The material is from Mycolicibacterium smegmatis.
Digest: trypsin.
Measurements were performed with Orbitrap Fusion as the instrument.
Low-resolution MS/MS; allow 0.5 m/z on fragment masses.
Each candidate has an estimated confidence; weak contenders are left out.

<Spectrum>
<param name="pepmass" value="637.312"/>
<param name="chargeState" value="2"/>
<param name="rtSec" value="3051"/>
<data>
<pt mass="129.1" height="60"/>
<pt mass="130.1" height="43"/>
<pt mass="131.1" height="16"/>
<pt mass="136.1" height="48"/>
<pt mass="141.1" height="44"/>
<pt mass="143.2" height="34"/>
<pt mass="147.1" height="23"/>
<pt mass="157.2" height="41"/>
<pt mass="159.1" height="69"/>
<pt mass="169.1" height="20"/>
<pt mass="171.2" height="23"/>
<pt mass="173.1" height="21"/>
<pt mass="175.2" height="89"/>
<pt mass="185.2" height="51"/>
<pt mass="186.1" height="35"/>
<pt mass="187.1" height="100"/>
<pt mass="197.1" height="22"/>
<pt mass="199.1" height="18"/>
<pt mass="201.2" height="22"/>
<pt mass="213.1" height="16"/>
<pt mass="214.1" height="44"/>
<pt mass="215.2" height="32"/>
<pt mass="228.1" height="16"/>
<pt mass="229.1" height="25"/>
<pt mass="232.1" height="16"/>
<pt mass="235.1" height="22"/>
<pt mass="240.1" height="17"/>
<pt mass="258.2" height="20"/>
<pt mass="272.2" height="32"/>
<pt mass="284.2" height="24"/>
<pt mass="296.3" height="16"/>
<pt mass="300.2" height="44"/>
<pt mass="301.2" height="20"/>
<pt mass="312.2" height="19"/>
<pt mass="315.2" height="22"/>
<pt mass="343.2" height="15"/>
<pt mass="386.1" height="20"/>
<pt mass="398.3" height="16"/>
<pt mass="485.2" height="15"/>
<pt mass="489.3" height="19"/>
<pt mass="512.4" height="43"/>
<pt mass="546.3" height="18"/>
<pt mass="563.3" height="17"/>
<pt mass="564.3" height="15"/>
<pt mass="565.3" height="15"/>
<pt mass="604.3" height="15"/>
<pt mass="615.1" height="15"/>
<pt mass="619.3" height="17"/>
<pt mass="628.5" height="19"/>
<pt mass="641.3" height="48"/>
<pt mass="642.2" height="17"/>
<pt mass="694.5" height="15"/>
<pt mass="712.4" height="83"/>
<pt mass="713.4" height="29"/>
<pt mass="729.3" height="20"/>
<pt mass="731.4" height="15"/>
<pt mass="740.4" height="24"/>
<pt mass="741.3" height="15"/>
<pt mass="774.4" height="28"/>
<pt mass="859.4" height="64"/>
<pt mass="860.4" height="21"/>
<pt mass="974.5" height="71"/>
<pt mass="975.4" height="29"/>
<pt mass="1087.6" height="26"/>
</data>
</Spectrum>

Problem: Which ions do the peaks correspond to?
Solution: 175.2 [y1 +R] | 312.2 [y2 +H] | 512.4 [y4 +SL] | 641.3 [y5 +E] | 712.4 [y6 +A] | 859.4 [y7 +F] | 974.5 [y8 +D] | 1087.6 [y9 +L] | 187.1 [b2 +GE] | 300.2 [b3 +L] | 157.2 [y1-H2O] | 169.1 [b2-H2O] | 159.1 [a2] | 272.2 [a3] | 628.5 [precursor-H2O(2+)] | 642.2 [y5 13C] | 713.4 [y6 13C] | 860.4 [y7 13C] | 975.4 [y8 13C]

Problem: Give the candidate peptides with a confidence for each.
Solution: GELDFAESLHR
Confidence: high, 99%